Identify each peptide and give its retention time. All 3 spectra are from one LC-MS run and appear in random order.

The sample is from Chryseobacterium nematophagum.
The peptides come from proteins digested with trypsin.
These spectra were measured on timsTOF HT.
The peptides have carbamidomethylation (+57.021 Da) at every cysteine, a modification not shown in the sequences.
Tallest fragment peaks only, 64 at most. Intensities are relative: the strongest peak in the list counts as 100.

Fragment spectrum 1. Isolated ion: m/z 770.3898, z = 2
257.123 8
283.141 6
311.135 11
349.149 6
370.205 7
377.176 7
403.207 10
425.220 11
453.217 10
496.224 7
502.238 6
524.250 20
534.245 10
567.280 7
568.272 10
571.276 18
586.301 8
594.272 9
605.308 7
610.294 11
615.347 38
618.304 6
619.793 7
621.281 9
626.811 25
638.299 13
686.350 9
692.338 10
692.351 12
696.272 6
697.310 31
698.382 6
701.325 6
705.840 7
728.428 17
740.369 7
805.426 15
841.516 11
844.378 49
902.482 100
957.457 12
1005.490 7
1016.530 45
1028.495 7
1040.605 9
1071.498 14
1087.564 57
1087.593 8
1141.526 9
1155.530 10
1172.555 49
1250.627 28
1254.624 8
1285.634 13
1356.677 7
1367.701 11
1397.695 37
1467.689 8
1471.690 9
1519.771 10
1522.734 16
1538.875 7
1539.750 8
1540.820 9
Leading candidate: AAFYANPLSELSQ[Deamidated]K, probable, 95%
Labelled peaks: {"y8": 902.482, "y10": 1087.564, "y9": 1016.530, "y12": 1397.695, "y11": 1250.627, "b5": 524.250, "y7": 805.426, "b6": 638.299, "y6": 692.351, "a4": 425.220, "b4": 453.217, "y5": 605.308, "YAN internal": 349.149, "ANP internal": 283.141}
tR = 46.8 min

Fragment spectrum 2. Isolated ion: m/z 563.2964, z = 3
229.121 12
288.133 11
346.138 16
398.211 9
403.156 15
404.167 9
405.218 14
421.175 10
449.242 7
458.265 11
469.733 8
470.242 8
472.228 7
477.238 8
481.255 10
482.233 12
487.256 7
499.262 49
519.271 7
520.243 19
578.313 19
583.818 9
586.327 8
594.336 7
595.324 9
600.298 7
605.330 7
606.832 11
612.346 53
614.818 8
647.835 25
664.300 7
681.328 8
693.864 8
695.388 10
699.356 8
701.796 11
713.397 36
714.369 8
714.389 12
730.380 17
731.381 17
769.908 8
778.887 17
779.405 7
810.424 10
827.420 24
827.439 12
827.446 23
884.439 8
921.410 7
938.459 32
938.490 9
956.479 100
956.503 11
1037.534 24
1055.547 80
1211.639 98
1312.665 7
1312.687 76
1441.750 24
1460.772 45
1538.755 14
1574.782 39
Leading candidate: LDFTGVVQ[Deamidated]NTITNHK, confident, 99%
Labelled peaks: {"y8": 956.479, "y11": 1211.639, "y9": 1055.547, "y12": 1312.687, "y5": 612.346, "y4": 499.262, "y14": 1574.782, "y6": 713.397, "y8-H2O": 938.459, "y12-H2O²⁺": 647.835, "y13-H2O": 1441.750, "y9-H2O": 1037.534, "y14-H2O²⁺": 778.887, "y13²⁺": 730.380, "y7-H2O²⁺": 405.218, "y4-NH3": 482.233, "b2": 229.121, "y7": 827.439, "b7-H2O": 714.389, "DFTG internal": 421.175, "y4-H2O": 481.255, "y6-H2O": 695.388, "y3": 398.211, "y5-NH3": 595.324, "y8-H2O²⁺": 469.733, "b4": 477.238, "y13³⁺": 487.256, "y5-H2O": 594.336, "a4": 449.242, "y9-H2O²⁺": 519.271}
tR = 45.1 min

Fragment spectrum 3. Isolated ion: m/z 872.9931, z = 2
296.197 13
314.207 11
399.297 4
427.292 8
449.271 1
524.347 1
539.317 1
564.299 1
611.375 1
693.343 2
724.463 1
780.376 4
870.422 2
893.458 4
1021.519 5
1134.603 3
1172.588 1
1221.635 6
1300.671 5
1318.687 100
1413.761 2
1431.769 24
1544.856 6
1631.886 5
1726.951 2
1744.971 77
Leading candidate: ISILPSLQLSQ[Deamidated]DSSKK, confident, 99%
Labelled peaks: {"y12": 1318.687, "precursor": 1744.971, "y13": 1431.769, "b3-H2O": 296.197, "b3": 314.207, "b4": 427.292, "y14": 1544.856, "y11": 1221.635, "y15": 1631.886, "y9": 1021.519, "y12-H2O": 1300.671, "a4": 399.297, "y8": 893.458, "y7": 780.376, "y10": 1134.603, "y6": 693.343, "y13-H2O": 1413.761, "y4": 449.271, "b7": 724.463, "PSLQL internal": 539.317, "b6": 611.375, "b5": 524.347, "y5": 564.299}
tR = 44.6 min